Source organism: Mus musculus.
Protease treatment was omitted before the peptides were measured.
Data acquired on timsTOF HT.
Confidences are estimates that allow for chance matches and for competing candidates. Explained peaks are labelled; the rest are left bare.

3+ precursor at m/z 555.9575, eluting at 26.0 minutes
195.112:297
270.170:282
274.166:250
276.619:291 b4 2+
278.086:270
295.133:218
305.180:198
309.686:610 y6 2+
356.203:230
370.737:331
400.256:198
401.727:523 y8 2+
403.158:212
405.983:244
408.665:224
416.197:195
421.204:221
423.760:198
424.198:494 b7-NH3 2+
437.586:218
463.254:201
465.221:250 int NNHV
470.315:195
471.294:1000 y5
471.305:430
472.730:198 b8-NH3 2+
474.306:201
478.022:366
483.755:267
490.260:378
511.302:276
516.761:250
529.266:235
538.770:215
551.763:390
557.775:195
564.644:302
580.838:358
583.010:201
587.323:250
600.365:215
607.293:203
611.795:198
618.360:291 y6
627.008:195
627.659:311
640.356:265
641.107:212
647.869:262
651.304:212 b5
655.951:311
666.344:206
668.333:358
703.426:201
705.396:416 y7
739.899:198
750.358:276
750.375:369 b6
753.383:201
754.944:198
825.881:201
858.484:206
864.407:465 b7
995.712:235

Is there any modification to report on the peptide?
No modifications to list.

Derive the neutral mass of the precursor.
1664.851 Da, i.e. (m/z − 1.00728) × 3.

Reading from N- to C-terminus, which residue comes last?
Alanine, A.

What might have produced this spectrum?
- WNNHVVNPSFPKVGA (confidence 99%)

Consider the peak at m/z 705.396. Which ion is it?
What appears at m/z 705.396 is y7, namely the last 7 residues (SFPKVGA), charge 1+.

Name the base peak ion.
m/z 471.294 is labelled y5, which refers to the last 5 residues (PKVGA), charge 1+.